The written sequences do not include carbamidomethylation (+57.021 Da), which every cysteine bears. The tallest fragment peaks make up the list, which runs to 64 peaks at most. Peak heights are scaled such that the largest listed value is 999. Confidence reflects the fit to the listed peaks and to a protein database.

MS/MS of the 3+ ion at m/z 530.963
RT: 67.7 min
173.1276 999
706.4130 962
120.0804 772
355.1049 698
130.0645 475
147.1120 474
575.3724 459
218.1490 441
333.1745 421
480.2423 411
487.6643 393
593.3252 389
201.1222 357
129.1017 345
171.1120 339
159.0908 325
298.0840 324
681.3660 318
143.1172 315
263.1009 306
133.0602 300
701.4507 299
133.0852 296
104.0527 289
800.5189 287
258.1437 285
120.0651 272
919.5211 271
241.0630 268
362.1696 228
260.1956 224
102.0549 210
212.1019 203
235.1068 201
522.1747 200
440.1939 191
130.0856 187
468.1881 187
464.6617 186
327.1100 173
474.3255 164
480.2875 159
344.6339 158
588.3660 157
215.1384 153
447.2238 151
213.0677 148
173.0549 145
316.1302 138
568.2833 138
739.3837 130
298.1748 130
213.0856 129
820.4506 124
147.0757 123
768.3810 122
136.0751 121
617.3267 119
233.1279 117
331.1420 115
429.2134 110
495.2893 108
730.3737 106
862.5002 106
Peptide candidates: {"SLGLETAGGVMTTLIK": "99%"}
Monoisotopic mass: 1589.8698 Da
Measured neutral mass: 1589.867 Da
Stretches of unproven order: S1-L2, L4-A7, G9-V10, T13-L14
Explained peaks:
- 102.0549: imm E
- 104.0527: imm M
- 129.1017: y1-H2O
- 130.0856: y1-NH3
- 147.1120: y1
- 173.1276: a2
- 201.1222: b2
- 258.1437: b3
- 260.1956: y2
- 447.2238: internal MTTL
- 474.3255: y4
- 575.3724: y5
- 706.4130: y6
- 768.3810: b9-H2O
- 862.5002: y8
- 919.5211: y9

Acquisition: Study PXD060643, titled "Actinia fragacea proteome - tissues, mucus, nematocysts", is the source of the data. The sample was obtained from Actinia fragacea. Experimental condition: extract: SDT buffer protein extract, trypsin digest. Protease: trypsin. Fragment spectra were generated by HCD and measured on Q Exactive HF.